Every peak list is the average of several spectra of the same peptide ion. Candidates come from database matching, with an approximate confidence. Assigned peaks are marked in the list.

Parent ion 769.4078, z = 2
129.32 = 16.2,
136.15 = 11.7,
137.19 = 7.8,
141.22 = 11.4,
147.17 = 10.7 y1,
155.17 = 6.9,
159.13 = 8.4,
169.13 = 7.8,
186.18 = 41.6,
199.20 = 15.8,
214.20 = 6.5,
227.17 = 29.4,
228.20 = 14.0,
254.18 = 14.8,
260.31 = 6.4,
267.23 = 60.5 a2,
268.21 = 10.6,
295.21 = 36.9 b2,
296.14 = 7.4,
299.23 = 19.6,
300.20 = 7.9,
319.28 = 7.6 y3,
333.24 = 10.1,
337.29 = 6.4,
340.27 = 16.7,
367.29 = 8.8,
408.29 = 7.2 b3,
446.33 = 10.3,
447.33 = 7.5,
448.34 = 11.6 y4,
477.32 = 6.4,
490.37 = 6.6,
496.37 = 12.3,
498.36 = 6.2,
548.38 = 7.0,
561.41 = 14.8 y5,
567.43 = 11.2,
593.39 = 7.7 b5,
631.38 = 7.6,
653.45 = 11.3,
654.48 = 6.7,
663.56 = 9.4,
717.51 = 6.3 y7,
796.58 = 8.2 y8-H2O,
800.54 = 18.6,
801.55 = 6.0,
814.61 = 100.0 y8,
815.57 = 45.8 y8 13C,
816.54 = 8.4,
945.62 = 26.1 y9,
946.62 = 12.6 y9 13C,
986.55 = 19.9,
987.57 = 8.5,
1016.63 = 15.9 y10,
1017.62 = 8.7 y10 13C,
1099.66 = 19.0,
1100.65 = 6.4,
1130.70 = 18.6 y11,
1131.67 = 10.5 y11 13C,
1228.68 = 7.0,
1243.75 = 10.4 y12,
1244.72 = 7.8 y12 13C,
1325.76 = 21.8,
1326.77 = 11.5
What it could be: {"FFLNAMPGVLEATK": "99%"}
Modified residues: none
Share of listed intensity explained: 45%
Order taken from the database: G8-V9, A12-T13

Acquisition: The sample derives from Zea mays. Acquired with HCD fragmentation. The fragment scans are low resolution (about ±0.5 m/z).